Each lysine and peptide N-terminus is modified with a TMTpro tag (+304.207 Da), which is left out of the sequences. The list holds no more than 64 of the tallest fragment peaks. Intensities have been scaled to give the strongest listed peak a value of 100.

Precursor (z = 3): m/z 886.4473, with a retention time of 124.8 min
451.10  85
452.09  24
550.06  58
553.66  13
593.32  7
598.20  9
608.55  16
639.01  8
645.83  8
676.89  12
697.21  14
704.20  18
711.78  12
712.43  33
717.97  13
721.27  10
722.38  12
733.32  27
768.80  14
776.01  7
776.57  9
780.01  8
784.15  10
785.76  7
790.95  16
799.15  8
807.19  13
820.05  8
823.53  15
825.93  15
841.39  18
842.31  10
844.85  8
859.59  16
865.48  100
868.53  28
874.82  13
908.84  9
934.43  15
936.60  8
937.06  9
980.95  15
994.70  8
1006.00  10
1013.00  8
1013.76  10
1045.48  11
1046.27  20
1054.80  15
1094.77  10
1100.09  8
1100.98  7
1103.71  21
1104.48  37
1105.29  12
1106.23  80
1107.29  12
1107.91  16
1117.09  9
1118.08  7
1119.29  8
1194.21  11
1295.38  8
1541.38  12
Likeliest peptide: NSSTIDALSTMVM(+31.99)EGSM(+15.99)VK
Match confidence: 45%
Other candidates: NSSTIDALSTM(+31.99)VMEGSM(+15.99)VK 40%
Neutral mass: 2656.320 Da
Fragment assignments for the first candidate: 451.10 = y1, 452.09 = y1 iso1, 550.06 = y2, 593.32 = b3, 697.21 = y3, 704.20 = b11-H2O++, 733.32 = y10++, 776.57 = y11++, 784.15 = y4, 807.19 = b5, 841.39 = y5, 842.31 = y5 iso1, 844.85 = b13++, 868.53 = y13++, 908.84 = b14++, 980.95 = b16++, 1045.48 = b17-H2O++, 1054.80 = b17++, 1104.48 = b18++, 1106.23 = b8, 1107.29 = b8 iso1

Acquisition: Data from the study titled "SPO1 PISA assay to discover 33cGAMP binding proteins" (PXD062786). The sample analysed here came from Bacillus phage SPO1. Infected lysate plus ligand (200 µM) heated 48–58 °C; soluble fraction reduced, alkylated, precipitated, trypsin/LysC digested, TMTpro 16-plex labelled, pooled, high-pH fractionated (6); Orbitrap Eclipse with FAIMS, 180-min nanoLC, SPS-MS3 quantification. Sample conditions: material: phage-infected cell lysate; extract: soluble protein after heat treatment (PISA); multiplexed conditions: buffer control, 3′3′-cGAMP 200 µM, 3′3′-cGG 200 µM; heat gradient 48–58 °C. Protease for the digest: trypsin. Instrument: Orbitrap Eclipse (fragmentation by CID). Fragment masses are of low resolution, good to about 0.5 m/z.